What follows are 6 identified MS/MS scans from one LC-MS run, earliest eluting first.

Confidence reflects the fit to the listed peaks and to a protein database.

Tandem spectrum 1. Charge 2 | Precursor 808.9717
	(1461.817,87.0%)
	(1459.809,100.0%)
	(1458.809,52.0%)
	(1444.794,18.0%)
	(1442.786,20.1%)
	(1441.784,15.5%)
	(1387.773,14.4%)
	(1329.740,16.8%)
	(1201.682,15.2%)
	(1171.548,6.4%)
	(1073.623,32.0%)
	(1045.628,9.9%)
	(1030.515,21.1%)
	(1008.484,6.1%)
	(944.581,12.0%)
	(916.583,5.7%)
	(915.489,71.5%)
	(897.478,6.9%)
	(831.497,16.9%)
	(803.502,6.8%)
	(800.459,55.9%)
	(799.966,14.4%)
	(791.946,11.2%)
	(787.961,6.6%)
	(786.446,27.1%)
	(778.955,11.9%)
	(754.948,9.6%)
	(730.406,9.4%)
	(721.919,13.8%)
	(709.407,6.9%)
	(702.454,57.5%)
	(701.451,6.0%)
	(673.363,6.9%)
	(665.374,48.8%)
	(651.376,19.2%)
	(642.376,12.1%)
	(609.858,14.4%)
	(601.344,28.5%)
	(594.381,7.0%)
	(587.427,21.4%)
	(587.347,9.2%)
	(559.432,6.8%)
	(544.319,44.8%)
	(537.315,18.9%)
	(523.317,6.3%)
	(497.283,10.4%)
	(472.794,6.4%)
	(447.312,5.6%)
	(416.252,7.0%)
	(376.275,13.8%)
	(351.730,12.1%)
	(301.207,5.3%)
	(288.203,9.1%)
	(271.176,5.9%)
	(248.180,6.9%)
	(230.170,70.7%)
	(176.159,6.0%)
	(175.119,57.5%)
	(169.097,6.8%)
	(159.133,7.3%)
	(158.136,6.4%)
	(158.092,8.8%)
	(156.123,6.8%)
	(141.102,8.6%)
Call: (tmt)-K(tmt)DELEQQLR 99%
Mods: a TMT 6/10/11-plex tag on the N-terminus and a TMT 6/10/11-plex tag on K1
Monoisotopic mass: 1615.9299 Da
Share of listed intensity explained: 57%
Precursor neutral mass: 1615.929 Da
Matched peaks:
| m/z | ion |
|---|---|
| 158.092 | y1-NH3 |
| 175.119 | y1 |
| 230.170 | cleaved tag |
| 271.176 | y2-NH3 |
| 288.203 | y2 |
| 472.794 | b4++ |
| 537.315 | b5++ |
| 544.319 | y4 |
| 559.432 | a1 |
| 587.427 | b1 |
| 601.344 | b6++ |
| 665.374 | b7++ |
| 673.363 | y5 |
| 702.454 | b2 |
| 721.919 | b8++ |
| 786.446 | y6 |
| 799.966 | precursor-H2O++ |
| 800.459 | precursor-NH3++ |
| 803.502 | a3 |
| 831.497 | b3 |
| 897.478 | y7-H2O |
| 915.489 | y7 |
| 916.583 | a4 |
| 944.581 | b4 |
| 1030.515 | y8 |
| 1045.628 | a5 |
| 1073.623 | b5 |
| 1201.682 | b6 |
| 1329.740 | b7 |

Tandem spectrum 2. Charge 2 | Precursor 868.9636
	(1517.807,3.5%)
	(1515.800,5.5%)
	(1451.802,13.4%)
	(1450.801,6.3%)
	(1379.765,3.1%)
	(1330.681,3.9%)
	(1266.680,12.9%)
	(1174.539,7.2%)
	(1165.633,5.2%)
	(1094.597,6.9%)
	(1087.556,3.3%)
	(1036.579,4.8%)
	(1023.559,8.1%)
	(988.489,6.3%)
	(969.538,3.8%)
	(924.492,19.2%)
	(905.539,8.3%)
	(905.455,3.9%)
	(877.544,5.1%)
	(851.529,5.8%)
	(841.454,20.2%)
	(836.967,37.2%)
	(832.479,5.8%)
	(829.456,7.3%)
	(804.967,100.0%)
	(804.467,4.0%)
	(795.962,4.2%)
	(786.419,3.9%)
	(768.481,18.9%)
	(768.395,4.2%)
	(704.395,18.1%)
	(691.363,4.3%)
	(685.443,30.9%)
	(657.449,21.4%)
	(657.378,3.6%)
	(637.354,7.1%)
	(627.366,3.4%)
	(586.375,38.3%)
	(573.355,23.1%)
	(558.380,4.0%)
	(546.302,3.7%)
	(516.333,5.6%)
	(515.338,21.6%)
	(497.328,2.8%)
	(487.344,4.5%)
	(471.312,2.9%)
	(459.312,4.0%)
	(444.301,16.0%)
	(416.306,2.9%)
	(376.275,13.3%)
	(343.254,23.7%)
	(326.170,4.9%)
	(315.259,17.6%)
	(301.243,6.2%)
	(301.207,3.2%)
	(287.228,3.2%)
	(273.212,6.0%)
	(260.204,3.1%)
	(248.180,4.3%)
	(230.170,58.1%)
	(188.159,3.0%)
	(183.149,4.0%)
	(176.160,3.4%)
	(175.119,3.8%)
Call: (tmt)-ITAAVM(ox)HMGGM(ox)K(tmt) 95%
Mods: a TMT 6/10/11-plex tag on the N-terminus, oxidation on M6, oxidation on M11 and a TMT 6/10/11-plex tag on K12
Monoisotopic mass: 1735.9189 Da
Share of listed intensity explained: 60%
Precursor neutral mass: 1735.913 Da
Matched peaks:
| m/z | ion |
|---|---|
| 230.170 | cleaved tag |
| 315.259 | a1 |
| 343.254 | b1 |
| 376.275 | y1 |
| 416.306 | a2 |
| 444.301 | b2 |
| 459.312 | y2-CH4SO |
| 487.344 | a3 |
| 497.328 | b3-H2O |
| 515.338 | b3 |
| 516.333 | y3-CH4SO |
| 558.380 | a4 |
| 573.355 | y4-CH4SO |
| 586.375 | b4 |
| 637.354 | y4 |
| 657.449 | a5 |
| 685.443 | b5 |
| 704.395 | y5-CH4SO |
| 768.395 | y5 |
| 768.481 | b6-CH4SO |
| 832.479 | b6 |
| 836.967 | precursor-CH4SO++ |
| 841.454 | y6-CH4SO |
| 905.455 | y6 |
| 905.539 | b7-CH4SO |
| 969.538 | b7 |
| 988.489 | y7-CH4SO |
| 1036.579 | b8-CH4SO |
| 1087.556 | y8-CH4SO |
| 1330.681 | y11-CH4SO |

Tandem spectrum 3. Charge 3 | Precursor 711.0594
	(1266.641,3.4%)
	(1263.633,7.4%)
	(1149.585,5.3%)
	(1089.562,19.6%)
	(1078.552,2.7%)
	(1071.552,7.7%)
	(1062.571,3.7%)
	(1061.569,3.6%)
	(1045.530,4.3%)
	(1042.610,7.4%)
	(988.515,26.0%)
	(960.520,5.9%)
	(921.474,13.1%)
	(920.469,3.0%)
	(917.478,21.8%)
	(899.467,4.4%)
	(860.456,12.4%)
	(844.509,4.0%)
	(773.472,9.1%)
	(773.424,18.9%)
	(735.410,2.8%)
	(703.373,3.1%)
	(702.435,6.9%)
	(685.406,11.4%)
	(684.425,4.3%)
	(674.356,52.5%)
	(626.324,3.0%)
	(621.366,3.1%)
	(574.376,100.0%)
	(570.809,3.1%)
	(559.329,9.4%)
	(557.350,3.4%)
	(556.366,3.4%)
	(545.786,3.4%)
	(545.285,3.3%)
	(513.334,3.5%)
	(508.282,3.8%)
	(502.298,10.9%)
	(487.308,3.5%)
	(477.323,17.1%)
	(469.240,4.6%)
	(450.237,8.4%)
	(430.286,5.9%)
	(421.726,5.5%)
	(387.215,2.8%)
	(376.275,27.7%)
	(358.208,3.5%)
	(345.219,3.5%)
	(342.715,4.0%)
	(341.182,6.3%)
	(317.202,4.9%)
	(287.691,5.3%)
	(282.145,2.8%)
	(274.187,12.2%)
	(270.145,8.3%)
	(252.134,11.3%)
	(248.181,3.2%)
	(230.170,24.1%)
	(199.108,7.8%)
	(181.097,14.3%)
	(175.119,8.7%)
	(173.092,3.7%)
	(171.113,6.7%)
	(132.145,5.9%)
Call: (tmt)-SIEDVSGATPTAAQPTK(tmt) 99%
Mods: a TMT 6/10/11-plex tag on the N-terminus and a TMT 6/10/11-plex tag on K17
Monoisotopic mass: 2130.1574 Da
Share of listed intensity explained: 78%
Species: Drosophila melanogaster
Precursor neutral mass: 2130.156 Da
Matched peaks:
| m/z | ion |
|---|---|
| 171.113 | TP-CO internal |
| 173.092 | AT internal |
| 181.097 | TP-H2O internal |
| 199.108 | TP internal |
| 230.170 | cleaved tag |
| 252.134 | ATP-H2O internal |
| 270.145 | ATP internal |
| 287.691 | y3++ |
| 317.202 | b1 |
| 341.182 | PTAA internal |
| 342.715 | y4-H2O++ |
| 376.275 | y1 |
| 430.286 | b2 |
| 469.240 | PTAAQ internal |
| 477.323 | y2 |
| 556.366 | y3-H2O |
| 557.350 | y3-NH3 |
| 559.329 | b3 |
| 574.376 | y3 |
| 674.356 | b4 |
| 684.425 | y4-H2O |
| 685.406 | y4-NH3 |
| 702.435 | y4 |
| 773.424 | b5 |
| 773.472 | y5 |
| 844.509 | y6 |
| 860.456 | b6 |
| 899.467 | b7-H2O |
| 917.478 | b7 |
| 960.520 | a8 |
| 988.515 | b8 |
| 1042.610 | y8 |
| 1061.569 | a9 |
| 1062.571 | a9 iso1 |
| 1071.552 | b9-H2O |
| 1089.562 | b9 |

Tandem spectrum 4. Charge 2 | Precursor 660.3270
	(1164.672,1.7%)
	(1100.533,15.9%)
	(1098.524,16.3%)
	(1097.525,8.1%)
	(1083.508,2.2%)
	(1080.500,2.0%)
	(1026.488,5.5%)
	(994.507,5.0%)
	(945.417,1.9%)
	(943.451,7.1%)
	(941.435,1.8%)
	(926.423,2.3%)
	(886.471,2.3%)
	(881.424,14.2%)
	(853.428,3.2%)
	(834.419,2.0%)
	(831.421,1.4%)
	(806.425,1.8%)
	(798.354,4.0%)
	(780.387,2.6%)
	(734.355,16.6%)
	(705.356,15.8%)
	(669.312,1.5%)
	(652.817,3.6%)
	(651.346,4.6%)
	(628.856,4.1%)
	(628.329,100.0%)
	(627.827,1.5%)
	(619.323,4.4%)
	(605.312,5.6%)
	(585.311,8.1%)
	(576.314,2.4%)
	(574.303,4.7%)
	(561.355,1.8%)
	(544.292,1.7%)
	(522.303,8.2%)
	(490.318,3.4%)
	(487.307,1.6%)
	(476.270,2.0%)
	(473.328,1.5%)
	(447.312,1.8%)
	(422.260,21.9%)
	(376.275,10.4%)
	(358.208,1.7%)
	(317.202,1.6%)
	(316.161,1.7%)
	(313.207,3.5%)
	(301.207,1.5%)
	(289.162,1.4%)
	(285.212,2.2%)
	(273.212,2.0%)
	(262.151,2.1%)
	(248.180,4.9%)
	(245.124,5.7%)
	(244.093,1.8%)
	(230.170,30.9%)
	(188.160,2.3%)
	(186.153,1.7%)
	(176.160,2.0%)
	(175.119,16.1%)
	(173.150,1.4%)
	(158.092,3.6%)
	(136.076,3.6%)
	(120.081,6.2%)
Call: (tmt)-M(ox)YEEFLSR 99%
Mods: a TMT 6/10/11-plex tag on the N-terminus and oxidation on M1
Monoisotopic mass: 1318.6430 Da
Share of listed intensity explained: 58%
Precursor neutral mass: 1318.639 Da
Matched peaks:
| m/z | ion |
|---|---|
| 120.081 | imm F |
| 136.076 | imm Y |
| 158.092 | y1-NH3 |
| 175.119 | y1 |
| 230.170 | cleaved tag |
| 245.124 | y2-NH3 |
| 262.151 | y2 |
| 358.208 | y3-NH3 |
| 476.270 | b2-CH4SO |
| 522.303 | y4 |
| 605.312 | b3-CH4SO |
| 628.329 | precursor-CH4SO++ |
| 651.346 | y5 |
| 669.312 | b3 |
| 734.355 | b4-CH4SO |
| 780.387 | y6 |
| 798.354 | b4 |
| 881.424 | b5-CH4SO |
| 926.423 | y7-NH3 |
| 943.451 | y7 |
| 945.417 | b5 |
| 994.507 | b6-CH4SO |

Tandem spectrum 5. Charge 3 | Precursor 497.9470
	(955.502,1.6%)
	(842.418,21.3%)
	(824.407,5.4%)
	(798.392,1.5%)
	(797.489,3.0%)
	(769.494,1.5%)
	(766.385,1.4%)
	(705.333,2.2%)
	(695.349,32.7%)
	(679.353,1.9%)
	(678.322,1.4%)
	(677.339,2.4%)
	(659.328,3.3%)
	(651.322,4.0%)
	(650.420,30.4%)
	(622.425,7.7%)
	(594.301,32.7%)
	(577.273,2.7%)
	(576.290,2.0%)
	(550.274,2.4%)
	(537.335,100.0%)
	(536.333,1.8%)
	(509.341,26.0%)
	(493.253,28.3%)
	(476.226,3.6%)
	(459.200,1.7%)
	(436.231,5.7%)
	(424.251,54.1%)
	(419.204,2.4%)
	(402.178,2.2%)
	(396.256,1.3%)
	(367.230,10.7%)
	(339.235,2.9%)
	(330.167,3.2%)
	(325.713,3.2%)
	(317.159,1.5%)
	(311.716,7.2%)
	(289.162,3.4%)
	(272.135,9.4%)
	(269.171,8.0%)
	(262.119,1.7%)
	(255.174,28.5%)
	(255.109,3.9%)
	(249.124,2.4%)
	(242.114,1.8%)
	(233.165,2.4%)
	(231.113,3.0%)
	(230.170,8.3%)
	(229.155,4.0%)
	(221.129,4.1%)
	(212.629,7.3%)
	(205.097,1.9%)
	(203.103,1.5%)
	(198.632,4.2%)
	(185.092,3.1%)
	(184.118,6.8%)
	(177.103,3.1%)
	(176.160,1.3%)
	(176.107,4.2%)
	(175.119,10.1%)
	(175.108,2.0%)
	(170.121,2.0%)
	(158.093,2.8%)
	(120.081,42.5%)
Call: (tmt)-HGLIFTTGFNR 99%
Mods: a TMT 6/10/11-plex tag on the N-terminus
Monoisotopic mass: 1490.8197 Da
Share of listed intensity explained: 85%
Species: Drosophila melanogaster
Precursor neutral mass: 1490.819 Da
Matched peaks:
| m/z | ion |
|---|---|
| 120.081 | imm F |
| 158.093 | y1-NH3 |
| 175.108 | TT-CO internal |
| 175.119 | y1 |
| 177.103 | GF-CO internal |
| 184.118 | b1++ |
| 185.092 | TT-H2O internal |
| 203.103 | TT internal |
| 205.097 | GF internal |
| 212.629 | b2++ |
| 221.129 | FT-CO internal |
| 230.170 | cleaved tag |
| 231.113 | FT-H2O internal |
| 249.124 | FT internal |
| 262.119 | FN internal |
| 269.171 | b3++ |
| 272.135 | y2-NH3 |
| 289.162 | y2 |
| 325.713 | b4++ |
| 339.235 | a1 |
| 367.230 | b1 |
| 396.256 | a2 |
| 419.204 | y3-NH3 |
| 424.251 | b2 |
| 436.231 | y3 |
| 476.226 | y4-NH3 |
| 493.253 | y4 |
| 509.341 | a3 |
| 537.335 | b3 |
| 576.290 | y5-H2O |
| 577.273 | y5-NH3 |
| 594.301 | y5 |
| 622.425 | a4 |
| 650.420 | b4 |
| 677.339 | y6-H2O |
| 678.322 | y6-NH3 |
| 695.349 | y6 |
| 769.494 | a5 |
| 797.489 | b5 |
| 824.407 | y7-H2O |
| 842.418 | y7 |
| 955.502 | y8 |

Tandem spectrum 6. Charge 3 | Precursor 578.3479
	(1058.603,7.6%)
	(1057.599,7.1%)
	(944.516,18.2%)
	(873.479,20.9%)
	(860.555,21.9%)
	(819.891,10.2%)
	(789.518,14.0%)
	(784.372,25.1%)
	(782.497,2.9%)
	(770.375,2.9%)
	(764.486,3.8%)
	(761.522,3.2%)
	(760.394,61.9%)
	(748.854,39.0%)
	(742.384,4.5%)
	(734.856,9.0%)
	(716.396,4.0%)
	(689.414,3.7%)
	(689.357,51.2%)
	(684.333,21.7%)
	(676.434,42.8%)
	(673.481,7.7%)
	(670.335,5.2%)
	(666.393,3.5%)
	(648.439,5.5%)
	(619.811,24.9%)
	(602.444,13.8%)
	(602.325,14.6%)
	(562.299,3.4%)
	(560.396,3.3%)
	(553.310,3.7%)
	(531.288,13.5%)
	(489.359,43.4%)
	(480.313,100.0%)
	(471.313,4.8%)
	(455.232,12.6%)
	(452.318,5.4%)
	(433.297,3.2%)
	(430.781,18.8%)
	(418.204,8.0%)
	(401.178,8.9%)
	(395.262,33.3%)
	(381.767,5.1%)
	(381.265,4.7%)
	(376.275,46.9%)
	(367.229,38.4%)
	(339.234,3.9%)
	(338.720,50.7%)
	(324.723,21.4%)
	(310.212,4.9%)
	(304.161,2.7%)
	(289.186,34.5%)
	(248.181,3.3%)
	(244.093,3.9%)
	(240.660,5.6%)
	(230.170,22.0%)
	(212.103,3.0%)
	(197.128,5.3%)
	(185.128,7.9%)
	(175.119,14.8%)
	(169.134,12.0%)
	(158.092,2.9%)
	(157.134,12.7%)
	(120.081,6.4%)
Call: (tmt)-HIPVLAIASAINER 99%
Mods: a TMT 6/10/11-plex tag on the N-terminus
Monoisotopic mass: 1732.0198 Da
Share of listed intensity explained: 67%
Species: Drosophila melanogaster
Precursor neutral mass: 1732.022 Da
Matched peaks:
| m/z | ion |
|---|---|
| 157.134 | LA-CO internal |
| 158.092 | y1-NH3 |
| 169.134 | PV-CO internal |
| 175.119 | y1 |
| 185.128 | LA internal |
| 197.128 | PV internal |
| 230.170 | cleaved tag |
| 240.660 | b2++ |
| 244.093 | NE internal |
| 289.186 | b3++ |
| 304.161 | y2 |
| 310.212 | IPV internal |
| 338.720 | b4++ |
| 339.234 | a1 |
| 367.229 | b1 |
| 395.262 | b5++ |
| 401.178 | y3-NH3 |
| 418.204 | y3 |
| 430.781 | b6++ |
| 452.318 | a2 |
| 480.313 | b2 |
| 531.288 | y4 |
| 602.325 | y5 |
| 648.439 | a4 |
| 676.434 | b4 |
| 689.357 | y6 |
| 742.384 | y7-H2O |
| 760.394 | y7 |
| 761.522 | a5 |
| 789.518 | b5 |
| 860.555 | b6 |
| 873.479 | y8 |
| 944.516 | y9 |
| 1057.599 | y10 |
| 1058.603 | y10 iso1 |

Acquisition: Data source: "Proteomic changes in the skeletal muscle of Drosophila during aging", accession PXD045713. The sample originates from Drosophila melanogaster. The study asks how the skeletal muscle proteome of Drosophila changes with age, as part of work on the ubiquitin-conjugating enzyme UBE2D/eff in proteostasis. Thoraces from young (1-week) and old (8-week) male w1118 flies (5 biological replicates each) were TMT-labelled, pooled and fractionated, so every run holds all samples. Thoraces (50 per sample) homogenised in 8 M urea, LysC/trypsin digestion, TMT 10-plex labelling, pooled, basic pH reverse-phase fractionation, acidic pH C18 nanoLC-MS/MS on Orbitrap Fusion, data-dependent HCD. Sample details: run type: fraction series; strain: w1118; material: thorax (skeletal muscle), male; mixed conditions: age 1 week and 8 weeks; fraction: 12. For digestion, trypsin was used. The mass spectrometer used was Orbitrap Fusion, with HCD as the fragmentation method.